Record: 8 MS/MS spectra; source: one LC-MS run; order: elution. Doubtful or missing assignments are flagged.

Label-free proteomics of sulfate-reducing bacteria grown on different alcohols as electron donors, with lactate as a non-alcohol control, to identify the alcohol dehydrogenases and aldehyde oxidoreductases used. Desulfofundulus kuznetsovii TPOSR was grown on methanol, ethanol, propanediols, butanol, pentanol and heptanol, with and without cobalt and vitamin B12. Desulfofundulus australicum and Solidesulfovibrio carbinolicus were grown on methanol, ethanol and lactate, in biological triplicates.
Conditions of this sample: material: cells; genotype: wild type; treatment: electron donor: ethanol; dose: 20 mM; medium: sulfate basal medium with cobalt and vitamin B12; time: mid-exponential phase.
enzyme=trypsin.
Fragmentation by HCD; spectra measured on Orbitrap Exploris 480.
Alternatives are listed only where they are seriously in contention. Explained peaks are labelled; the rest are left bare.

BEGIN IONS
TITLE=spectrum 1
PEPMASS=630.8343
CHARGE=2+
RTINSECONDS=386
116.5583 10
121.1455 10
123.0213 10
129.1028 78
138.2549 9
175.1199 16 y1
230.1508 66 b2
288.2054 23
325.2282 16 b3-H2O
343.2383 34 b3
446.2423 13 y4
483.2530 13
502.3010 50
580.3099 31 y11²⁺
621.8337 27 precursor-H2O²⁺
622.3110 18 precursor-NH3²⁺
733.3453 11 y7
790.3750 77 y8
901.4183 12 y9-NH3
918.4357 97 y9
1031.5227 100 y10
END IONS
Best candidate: TKIQGTADEAAR
Estimated confidence: 99%
Next best: -

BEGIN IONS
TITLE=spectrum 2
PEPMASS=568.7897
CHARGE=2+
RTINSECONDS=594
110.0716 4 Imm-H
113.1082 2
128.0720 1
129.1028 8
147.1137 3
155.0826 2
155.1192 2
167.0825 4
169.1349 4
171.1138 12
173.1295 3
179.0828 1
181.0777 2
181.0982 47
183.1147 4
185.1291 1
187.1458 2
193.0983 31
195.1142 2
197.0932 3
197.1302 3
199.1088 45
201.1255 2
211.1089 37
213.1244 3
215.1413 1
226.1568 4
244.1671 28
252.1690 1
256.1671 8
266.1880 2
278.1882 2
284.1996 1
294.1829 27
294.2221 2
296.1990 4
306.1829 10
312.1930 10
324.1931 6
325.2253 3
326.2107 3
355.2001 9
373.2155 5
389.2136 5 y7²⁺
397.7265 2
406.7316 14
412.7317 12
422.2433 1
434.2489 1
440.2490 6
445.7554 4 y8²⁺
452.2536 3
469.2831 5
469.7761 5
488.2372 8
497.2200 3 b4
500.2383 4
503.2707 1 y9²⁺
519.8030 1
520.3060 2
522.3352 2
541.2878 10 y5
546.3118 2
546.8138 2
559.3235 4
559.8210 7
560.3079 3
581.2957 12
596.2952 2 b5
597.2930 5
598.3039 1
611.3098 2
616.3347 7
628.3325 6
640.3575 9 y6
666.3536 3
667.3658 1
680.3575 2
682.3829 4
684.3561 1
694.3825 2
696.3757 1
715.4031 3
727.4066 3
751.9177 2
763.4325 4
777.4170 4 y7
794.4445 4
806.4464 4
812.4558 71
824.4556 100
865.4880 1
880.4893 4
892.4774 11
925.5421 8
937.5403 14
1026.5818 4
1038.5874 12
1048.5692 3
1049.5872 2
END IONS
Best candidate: MDLHVTAHGR
Estimated confidence: 90%
Next best: -

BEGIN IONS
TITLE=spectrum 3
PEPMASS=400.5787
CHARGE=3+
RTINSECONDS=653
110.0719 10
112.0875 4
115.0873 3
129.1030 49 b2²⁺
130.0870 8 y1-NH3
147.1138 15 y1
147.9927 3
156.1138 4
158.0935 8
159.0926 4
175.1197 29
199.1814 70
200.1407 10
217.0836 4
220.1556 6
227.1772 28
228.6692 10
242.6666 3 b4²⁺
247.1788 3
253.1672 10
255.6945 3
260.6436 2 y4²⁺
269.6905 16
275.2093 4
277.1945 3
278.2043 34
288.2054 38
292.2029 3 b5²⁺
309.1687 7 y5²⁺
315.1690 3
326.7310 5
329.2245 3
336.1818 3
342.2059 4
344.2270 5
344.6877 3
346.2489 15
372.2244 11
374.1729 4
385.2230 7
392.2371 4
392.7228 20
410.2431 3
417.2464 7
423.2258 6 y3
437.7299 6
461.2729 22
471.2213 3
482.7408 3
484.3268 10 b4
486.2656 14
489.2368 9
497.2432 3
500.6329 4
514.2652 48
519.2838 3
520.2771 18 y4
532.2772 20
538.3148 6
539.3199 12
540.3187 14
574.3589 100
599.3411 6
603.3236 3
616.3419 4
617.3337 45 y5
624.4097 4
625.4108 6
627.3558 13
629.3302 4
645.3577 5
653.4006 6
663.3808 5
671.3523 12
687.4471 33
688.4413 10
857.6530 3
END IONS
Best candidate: KKQVVPPFEK
Estimated confidence: 99%
Next best: -

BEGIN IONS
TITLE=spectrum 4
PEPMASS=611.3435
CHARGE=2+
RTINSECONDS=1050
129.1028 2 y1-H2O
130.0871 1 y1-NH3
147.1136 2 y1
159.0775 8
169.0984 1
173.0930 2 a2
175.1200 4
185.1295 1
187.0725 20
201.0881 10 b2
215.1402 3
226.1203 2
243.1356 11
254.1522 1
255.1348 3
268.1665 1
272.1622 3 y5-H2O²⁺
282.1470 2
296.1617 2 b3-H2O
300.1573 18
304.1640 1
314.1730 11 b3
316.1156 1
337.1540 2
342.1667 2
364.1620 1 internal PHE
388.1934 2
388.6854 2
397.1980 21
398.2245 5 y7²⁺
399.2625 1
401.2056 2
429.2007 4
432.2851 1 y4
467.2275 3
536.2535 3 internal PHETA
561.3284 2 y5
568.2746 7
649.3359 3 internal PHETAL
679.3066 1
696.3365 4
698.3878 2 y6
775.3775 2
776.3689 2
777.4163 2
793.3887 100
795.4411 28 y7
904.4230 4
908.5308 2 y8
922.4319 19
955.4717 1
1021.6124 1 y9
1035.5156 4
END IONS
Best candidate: EALIPHETALK
Estimated confidence: 90%
Next best: -
Probably co-isolated: DALEPQTYER, 2+, precursor 611.29. Ions: 175.1200 = y1, 187.0725 = b2, 300.1573 = b3, 304.1640 = y2, 429.2007 = b4, 467.2275 = y3, 568.2746 = y4, 696.3365 = y5, 793.3887 = y6, 922.4319 = y7, 1035.5156 = y8

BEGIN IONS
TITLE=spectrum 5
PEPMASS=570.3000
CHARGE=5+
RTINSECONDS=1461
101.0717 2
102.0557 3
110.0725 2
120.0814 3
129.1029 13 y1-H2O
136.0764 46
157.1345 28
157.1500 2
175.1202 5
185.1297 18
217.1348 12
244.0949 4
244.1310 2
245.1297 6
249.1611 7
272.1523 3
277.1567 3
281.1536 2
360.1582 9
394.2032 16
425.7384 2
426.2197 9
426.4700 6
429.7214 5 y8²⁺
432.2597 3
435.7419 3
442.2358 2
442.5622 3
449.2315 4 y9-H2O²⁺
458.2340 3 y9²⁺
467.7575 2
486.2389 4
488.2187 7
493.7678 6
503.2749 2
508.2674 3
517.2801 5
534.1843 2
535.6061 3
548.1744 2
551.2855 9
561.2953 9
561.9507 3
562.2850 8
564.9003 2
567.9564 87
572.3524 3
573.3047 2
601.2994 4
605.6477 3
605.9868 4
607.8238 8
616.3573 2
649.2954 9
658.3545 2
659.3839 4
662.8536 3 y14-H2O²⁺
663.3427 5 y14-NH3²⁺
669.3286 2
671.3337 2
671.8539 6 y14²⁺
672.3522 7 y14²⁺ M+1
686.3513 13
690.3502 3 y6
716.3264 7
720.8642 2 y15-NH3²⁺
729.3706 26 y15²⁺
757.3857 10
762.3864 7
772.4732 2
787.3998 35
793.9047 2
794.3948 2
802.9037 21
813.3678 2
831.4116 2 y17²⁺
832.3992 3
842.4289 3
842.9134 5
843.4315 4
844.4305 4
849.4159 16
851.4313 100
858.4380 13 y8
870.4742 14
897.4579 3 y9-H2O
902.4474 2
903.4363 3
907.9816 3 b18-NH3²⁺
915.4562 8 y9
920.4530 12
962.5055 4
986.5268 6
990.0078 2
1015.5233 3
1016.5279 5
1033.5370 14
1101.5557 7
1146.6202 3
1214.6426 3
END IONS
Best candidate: AMVSRLSATIRGM(+15.99)DLAAATGPAM(+15.99)PLDAK
Estimated confidence: 70%
Next best: AM(+15.99)VSRLSATIRGMDLAAATGPAM(+15.99)PLDAK [20%]

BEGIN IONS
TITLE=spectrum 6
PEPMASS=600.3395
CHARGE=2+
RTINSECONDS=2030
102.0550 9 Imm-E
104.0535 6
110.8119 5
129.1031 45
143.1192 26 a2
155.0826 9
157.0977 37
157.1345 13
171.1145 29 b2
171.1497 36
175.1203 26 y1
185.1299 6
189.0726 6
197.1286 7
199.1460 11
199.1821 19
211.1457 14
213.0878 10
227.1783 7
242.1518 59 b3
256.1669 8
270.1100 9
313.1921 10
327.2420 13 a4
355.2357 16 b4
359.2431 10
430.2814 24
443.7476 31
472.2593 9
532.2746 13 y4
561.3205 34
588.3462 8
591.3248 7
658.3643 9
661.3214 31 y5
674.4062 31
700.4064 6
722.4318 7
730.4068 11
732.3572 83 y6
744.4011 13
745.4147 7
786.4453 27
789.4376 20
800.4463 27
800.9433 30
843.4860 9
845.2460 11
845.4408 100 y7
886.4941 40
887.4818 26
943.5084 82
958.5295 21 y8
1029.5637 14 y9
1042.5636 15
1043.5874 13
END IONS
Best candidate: GLAILAEELDR
Estimated confidence: 99%
Next best: -

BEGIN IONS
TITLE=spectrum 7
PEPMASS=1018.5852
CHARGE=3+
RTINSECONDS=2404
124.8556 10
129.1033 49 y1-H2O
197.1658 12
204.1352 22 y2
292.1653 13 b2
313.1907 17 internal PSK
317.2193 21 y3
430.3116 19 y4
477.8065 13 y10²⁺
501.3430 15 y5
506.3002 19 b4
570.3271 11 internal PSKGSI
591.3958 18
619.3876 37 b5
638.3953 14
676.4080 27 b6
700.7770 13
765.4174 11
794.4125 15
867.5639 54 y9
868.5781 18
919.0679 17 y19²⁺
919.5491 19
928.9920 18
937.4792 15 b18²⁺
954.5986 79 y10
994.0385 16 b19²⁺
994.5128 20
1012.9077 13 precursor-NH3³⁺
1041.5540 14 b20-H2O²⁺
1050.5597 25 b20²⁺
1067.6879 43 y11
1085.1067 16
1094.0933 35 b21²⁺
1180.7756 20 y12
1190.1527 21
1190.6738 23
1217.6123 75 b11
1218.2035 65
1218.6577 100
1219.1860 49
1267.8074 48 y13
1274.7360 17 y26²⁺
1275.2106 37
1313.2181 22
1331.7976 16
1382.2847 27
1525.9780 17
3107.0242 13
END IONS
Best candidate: KYTLLGPDEAEPSKGSISLLSPVGLALLGK
Estimated confidence: 90%
Next best: -

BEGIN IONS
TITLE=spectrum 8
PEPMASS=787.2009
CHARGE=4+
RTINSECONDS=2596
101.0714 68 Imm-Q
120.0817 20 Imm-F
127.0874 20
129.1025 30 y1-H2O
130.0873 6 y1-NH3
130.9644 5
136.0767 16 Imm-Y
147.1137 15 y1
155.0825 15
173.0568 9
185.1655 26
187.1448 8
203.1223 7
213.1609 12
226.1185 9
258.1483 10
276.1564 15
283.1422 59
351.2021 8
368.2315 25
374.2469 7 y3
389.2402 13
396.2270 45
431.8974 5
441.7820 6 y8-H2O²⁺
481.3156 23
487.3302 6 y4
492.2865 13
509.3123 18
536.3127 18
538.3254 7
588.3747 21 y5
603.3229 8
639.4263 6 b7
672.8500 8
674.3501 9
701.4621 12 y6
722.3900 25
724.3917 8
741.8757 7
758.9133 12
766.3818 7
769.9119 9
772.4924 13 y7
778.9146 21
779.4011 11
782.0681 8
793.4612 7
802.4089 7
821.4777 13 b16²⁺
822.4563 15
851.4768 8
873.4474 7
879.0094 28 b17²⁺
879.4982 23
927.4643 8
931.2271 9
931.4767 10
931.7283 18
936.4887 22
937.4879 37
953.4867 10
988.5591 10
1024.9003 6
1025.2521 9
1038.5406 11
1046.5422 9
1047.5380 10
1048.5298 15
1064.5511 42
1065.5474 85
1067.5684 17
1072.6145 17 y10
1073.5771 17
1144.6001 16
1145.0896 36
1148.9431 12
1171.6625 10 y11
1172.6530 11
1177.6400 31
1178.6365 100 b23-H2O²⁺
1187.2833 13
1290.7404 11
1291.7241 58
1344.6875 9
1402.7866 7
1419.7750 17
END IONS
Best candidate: LKAAIAAILKEEGYIGDFAVDGQALTINLK
Estimated confidence: 90%
Next best: -
Probably co-isolated: GPQLLQDVWFLEK, 2+, precursor 786.93. Ions: 155.0825 = b2, 276.1564 = y2, 283.1422 = b3, 389.2402 = y3, 396.2270 = b4, 509.3123 = b5, 536.3127 = y4, 722.3900 = y5, 936.4887 = y7, 1064.5511 = y8, 1177.6400 = y9